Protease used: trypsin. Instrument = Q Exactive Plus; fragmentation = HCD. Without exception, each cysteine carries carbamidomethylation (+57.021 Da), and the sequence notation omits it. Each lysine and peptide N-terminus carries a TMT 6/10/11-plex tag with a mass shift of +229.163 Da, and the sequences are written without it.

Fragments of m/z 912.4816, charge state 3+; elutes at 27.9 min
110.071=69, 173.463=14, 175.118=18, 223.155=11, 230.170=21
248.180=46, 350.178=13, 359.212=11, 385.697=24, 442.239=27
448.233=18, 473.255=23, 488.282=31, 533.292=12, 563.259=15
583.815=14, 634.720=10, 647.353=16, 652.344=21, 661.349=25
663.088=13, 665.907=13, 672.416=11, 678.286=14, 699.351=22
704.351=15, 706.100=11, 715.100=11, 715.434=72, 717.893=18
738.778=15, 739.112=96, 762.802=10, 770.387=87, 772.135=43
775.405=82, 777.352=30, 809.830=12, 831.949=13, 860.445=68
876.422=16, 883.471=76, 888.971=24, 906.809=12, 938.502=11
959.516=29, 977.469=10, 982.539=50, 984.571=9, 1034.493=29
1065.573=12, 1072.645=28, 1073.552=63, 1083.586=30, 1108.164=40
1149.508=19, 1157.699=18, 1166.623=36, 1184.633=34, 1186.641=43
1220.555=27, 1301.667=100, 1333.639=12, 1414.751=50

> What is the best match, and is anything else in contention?
ENPEAIVTTHIDINVGVTDEIAR (firm)

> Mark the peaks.
1301.667 y12
770.387 b5
775.405 b12(2+)
883.471 b6
110.071 H immonium
860.445 y8
1073.552 y10
1414.751 y13
982.539 b7
1186.641 y11
1166.623 b9-H2O
1184.633 b9
488.282 y4
1083.586 b8
959.516 y9
661.349 b10(2+)
888.971 b14(2+)
473.255 b2
699.351 b4
230.170 tag ion
652.344 b10-H2O(2+)
717.893 b11(2+)
175.118 y1
704.351 y6
831.949 b13(2+)
1065.573 b8-H2O
906.809 parent-NH3(3+)
359.212 b1
938.502 b15(2+)

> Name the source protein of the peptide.
Succinate--CoA ligase [ADP-forming] subunit beta, mitochondrial (CTHT_0005390, G0RY46, Chaetomium thermophilum), residues 625 to 647.